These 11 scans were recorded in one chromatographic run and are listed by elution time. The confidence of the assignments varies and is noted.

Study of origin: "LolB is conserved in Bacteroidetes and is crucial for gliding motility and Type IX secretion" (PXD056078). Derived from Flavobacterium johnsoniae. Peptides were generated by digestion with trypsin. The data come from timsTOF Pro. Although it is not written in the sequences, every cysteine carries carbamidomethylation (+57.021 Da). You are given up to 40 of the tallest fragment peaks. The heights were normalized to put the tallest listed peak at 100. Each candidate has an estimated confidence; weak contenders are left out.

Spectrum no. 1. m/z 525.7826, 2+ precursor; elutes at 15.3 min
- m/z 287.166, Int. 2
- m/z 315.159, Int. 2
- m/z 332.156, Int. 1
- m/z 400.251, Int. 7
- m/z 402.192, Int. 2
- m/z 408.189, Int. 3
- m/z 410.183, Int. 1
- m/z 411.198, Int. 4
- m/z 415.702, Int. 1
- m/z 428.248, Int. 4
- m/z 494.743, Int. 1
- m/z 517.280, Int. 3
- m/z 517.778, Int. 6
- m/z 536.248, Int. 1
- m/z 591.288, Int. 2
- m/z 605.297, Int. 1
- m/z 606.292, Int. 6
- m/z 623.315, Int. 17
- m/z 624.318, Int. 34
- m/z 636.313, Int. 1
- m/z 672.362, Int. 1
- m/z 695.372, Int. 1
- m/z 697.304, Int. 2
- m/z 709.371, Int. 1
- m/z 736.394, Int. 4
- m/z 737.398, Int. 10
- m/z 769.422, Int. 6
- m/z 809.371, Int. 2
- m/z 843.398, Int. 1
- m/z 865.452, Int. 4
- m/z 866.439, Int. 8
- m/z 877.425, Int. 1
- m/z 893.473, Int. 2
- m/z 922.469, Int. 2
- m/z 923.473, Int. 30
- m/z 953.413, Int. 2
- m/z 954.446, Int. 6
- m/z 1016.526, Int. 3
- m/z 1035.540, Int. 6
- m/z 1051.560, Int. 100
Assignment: KGEIPTSYR (fairly high, 90%)
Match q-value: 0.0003
Protein match: Uncharacterized membrane protein YccC (SAMN05444388_105274, A0A1M5P8F5)
Organism: Flavobacterium johnsoniae
Identified fragments: 623.32 y5, 736.39 y6, 865.45 y7, 922.47 y8, 428.25 b4, 408.19 y3-17, 605.30 y5-18, 606.29 y5-17, 695.37 b7-18, 287.17 a3

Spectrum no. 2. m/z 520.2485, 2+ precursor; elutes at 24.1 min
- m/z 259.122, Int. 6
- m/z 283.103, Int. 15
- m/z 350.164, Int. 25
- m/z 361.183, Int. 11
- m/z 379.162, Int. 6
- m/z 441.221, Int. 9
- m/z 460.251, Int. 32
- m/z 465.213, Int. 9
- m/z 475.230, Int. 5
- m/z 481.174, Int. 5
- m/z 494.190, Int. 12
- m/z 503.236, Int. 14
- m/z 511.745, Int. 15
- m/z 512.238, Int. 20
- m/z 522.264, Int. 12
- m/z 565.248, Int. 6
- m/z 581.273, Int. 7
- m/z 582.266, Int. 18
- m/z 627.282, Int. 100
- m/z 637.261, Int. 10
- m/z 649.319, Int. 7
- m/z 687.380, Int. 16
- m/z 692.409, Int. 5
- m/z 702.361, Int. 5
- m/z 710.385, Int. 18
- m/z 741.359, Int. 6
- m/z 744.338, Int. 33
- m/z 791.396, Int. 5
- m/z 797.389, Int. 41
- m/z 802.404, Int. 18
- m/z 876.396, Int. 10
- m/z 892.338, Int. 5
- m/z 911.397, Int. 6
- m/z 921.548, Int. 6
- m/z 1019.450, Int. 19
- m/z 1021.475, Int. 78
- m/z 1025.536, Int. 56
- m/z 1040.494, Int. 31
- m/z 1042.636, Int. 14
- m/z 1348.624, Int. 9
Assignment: QNGIDAYMK (fairly high, 90%)
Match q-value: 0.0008
Protein match: Candidate esterase Carbohydrate esterase family 4 (Fjoh_3917, A5FCZ8)
Organism: Flavobacterium johnsoniae
Identified fragments: 441.22 y3, 627.28 y5, 797.39 y7, 283.10 b3-17, 581.27 b6-18, 744.34 b7-18, 481.17 internal-DAYM

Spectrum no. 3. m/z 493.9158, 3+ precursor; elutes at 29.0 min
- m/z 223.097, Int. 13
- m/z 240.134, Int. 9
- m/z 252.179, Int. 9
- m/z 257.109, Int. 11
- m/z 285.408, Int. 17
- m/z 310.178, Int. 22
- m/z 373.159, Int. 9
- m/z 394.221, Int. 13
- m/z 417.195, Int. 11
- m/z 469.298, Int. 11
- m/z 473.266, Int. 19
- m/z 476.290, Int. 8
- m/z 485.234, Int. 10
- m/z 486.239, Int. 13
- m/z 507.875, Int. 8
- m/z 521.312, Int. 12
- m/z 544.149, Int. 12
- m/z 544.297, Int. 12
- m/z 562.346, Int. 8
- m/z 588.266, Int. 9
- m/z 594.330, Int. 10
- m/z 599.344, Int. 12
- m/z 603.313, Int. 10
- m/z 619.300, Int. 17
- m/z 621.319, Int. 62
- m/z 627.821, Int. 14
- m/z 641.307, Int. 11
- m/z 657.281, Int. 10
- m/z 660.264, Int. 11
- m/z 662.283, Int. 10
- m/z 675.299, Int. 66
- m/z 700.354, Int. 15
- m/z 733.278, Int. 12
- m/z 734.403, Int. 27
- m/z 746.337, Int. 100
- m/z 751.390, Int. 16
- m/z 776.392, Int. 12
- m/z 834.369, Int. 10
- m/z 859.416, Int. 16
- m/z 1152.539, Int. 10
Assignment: YKVTELASDYYK (fairly high, 90%)
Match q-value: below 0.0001
Protein match: Cytochrome c peroxidase (SAMN05444388_102589, A0A1M6WM85)
Organism: Flavobacterium johnsoniae
Identified fragments: 310.18 y2, 588.27 y4, 675.30 y5, 746.34 y6, 859.42 y7, 621.32 b5, 734.40 b6, 657.28 y5-18, 603.31 b5-18, 394.22 b7-18^2+, 1152.54 b10-18

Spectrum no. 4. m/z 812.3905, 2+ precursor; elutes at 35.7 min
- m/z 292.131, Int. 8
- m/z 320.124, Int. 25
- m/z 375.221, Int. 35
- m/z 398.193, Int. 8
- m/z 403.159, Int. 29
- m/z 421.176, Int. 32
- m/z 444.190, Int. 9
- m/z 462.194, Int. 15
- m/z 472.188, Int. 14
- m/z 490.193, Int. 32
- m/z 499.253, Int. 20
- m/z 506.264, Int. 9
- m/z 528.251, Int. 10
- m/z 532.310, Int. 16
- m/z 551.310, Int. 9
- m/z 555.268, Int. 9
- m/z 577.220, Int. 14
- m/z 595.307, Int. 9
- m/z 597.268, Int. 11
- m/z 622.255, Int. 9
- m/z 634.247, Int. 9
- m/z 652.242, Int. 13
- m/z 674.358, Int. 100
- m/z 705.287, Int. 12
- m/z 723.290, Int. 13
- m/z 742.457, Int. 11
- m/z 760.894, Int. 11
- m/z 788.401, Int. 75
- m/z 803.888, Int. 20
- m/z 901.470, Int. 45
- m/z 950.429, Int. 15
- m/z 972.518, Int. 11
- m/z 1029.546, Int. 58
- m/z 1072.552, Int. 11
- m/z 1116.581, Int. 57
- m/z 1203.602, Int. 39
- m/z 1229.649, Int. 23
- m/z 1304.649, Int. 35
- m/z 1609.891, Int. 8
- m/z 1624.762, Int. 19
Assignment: DGFTSSGALNPAMVEK (high, 99%)
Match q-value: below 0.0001
Protein match: SusC-like TonB-dependent receptor (Fjoh_3802, A5FDB2)
Organism: Flavobacterium johnsoniae
Identified fragments: 375.22 y3, 506.26 y4, 674.36 y6, 788.40 y7, 901.47 y8, 972.52 y9, 1029.55 y10, 1116.58 y11, 1203.60 y12, 1304.65 y13, 320.12 b3, 421.18 b4, 723.29 b8, 950.43 b10, 403.16 b4-18, 490.19 b5-18, 577.22 b6-18, 634.25 b7-18, 705.29 b8-18, 292.13 a3, 803.89 precursor-17^2+, 528.25 internal-PAMVE

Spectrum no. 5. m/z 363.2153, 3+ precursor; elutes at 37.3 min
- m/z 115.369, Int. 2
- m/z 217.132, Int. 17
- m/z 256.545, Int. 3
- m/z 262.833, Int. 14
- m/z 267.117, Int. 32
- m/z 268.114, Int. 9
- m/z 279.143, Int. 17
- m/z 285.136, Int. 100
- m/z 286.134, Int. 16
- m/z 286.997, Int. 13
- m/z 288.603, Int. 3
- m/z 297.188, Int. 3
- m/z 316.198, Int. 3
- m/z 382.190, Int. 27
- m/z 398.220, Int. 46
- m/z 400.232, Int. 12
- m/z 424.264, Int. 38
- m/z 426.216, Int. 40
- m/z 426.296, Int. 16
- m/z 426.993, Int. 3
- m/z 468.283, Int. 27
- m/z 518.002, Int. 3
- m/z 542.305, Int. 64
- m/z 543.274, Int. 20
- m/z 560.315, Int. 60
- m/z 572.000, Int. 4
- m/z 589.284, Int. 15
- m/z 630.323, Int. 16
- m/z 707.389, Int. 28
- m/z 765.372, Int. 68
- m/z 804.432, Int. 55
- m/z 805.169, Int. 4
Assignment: AVLPFHLYK (fairly high, 90%)
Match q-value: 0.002
Protein match: Nicotinamide-nucleotide adenylyltransferase, NadR type (SAMN05444388_101345, A0A1M5GBS0)
Organism: Flavobacterium johnsoniae
Identified fragments: 560.32 y4, 707.39 y5, 804.43 y6, 542.31 y4-18

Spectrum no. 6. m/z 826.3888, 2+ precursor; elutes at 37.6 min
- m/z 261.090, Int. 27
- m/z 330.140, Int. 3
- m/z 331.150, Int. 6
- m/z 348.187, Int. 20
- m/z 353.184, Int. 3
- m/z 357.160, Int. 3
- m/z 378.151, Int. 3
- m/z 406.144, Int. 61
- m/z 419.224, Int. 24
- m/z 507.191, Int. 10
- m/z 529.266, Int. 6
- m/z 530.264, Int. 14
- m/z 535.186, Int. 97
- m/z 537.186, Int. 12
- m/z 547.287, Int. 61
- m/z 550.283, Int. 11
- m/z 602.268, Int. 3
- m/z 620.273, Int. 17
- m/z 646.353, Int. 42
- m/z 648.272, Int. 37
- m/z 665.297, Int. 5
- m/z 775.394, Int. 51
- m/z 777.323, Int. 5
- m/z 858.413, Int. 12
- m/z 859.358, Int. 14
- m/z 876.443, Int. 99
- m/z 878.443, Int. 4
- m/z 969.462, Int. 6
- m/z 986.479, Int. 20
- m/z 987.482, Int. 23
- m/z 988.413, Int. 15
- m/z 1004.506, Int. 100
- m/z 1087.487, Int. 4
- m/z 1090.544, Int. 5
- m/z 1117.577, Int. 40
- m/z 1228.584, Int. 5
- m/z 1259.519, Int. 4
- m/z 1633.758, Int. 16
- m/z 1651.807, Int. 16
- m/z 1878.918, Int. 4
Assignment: (pyro)-QYMEIQTEVQANSK (high, 99%)
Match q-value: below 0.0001
Identified fragments: 348.19 y3, 419.22 y4, 547.29 y5, 646.35 y6, 775.39 y7, 876.44 y8, 1004.51 y9, 1117.58 y10, 406.14 b3, 535.19 b4, 648.27 b5, 529.27 y5-18, 530.26 y5-17, 986.48 y9-18, 987.48 y9-17, 550.28 y10-18^2+, 859.36 b7-18, 988.41 b8-18, 1087.49 b9-18, 378.15 a3, 507.19 a4, 620.27 a5, 261.09 internal-ME

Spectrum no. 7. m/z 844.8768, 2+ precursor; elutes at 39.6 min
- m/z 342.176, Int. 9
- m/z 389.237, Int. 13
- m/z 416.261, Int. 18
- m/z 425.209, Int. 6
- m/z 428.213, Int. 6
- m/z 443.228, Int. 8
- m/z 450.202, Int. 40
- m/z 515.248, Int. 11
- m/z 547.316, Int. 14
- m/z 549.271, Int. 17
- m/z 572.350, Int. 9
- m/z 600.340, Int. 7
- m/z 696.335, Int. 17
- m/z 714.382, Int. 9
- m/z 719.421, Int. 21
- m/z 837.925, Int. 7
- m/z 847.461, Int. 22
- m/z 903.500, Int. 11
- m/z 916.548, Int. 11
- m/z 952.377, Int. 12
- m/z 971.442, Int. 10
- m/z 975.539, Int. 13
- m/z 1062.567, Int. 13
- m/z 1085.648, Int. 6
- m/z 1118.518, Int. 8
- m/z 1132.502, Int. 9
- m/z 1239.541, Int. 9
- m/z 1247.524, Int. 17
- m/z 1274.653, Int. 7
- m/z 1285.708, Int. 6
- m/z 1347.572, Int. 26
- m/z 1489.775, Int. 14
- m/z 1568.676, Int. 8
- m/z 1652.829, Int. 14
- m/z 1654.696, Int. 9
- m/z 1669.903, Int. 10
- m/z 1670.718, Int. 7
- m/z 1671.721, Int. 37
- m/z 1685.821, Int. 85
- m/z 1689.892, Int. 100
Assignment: NNITNCEFFVGDMK (fairly high, 90%)
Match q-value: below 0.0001
Identified fragments: 450.20 y4, 549.27 y5, 696.34 y6, 1132.50 y9, 1347.57 y11, 342.18 b3, 443.23 b4, 1239.54 b10, 425.21 b4-18
Probably co-isolated: TVGEQLSQQFGVGLAR, 2+, precursor 845.45. Ions: 416.26 y4, 515.25 b5, 572.35 y6, 719.42 y7, 975.54 y9, 1062.57 y10, 1489.78 y14

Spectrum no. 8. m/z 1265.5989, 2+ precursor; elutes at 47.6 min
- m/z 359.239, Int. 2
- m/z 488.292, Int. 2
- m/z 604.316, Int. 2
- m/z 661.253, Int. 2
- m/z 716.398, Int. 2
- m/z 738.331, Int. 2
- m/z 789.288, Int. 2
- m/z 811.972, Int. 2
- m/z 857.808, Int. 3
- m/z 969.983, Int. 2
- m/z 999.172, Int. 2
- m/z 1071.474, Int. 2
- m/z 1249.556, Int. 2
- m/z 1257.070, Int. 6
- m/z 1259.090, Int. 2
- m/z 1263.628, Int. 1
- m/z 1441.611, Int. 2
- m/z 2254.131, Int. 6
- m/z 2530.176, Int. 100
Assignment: MFLQSMSPDMVSSQGTSLDEAIR (fairly high, 90%)
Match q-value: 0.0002
Identified fragments: 359.24 y3, 488.29 y4, 716.40 y6, 1263.63 y12, 738.33 b6, 1441.61 b13, 1249.56 b11-18, 1257.07 precursor-17^2+, 2530.18 precursor

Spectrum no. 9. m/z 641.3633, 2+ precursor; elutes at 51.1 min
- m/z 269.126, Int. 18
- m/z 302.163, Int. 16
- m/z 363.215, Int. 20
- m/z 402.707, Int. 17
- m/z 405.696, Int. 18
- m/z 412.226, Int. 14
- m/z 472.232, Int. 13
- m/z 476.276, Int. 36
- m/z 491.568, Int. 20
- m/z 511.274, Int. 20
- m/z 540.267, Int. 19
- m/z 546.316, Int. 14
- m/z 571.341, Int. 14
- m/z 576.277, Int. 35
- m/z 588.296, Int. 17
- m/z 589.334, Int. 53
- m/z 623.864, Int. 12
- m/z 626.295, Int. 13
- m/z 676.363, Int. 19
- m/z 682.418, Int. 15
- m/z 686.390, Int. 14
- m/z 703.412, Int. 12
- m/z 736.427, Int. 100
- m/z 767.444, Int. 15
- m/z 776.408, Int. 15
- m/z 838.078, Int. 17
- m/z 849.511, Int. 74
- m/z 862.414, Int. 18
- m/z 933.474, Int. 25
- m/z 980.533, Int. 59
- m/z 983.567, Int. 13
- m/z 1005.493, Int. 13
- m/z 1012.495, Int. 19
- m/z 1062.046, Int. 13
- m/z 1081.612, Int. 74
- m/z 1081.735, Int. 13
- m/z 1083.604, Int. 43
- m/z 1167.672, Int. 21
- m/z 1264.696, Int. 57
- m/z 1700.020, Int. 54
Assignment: TVTMLFLSEIK (high, 99%)
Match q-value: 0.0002
Protein match: CarboxypepD_reg-like domain-containing protein (SAMN05444388_102348, A0A1M5J1J0)
Organism: Flavobacterium johnsoniae
Identified fragments: 476.28 y4, 736.43 y6, 849.51 y7, 980.53 y8, 1081.61 y9, 571.34 y5-18

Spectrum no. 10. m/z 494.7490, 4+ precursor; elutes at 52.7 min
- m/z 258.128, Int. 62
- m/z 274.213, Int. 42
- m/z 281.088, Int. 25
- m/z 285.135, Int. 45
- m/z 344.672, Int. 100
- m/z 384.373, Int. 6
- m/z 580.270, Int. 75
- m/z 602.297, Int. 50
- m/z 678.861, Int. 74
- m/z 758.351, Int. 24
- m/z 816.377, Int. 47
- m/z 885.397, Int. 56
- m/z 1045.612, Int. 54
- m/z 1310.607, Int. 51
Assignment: EHLYQSWKSKSTYYR (low, 60%)
Identified fragments: 602.30 y4, 758.35 b6, 580.27 b9^2+

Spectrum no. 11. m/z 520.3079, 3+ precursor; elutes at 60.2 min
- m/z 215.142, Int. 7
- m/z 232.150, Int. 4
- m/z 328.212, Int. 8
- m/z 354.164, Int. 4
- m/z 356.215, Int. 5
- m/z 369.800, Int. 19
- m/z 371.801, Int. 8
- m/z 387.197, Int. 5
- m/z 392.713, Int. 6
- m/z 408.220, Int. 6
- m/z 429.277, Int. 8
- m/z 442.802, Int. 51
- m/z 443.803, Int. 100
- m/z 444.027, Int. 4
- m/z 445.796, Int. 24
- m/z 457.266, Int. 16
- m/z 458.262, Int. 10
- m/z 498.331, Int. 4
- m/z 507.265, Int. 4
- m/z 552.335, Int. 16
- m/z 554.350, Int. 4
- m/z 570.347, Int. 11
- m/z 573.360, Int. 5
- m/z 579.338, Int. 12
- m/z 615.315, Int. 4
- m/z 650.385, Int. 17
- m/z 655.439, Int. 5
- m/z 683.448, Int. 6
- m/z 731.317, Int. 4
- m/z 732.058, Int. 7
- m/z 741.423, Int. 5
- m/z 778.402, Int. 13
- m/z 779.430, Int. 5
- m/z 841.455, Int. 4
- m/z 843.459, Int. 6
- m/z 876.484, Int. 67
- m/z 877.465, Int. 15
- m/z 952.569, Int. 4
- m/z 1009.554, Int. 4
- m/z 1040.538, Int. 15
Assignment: TLLEILPEAFSVVK (fairly high, 90%)
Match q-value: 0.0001
Protein match: Protein translocase subunit SecA (secA, A0A1M5JL05)
Organism: Flavobacterium johnsoniae
Identified fragments: 650.39 y6, 779.43 y7, 876.48 y8, 215.14 b2, 457.27 b4, 570.35 b5, 552.34 b5-18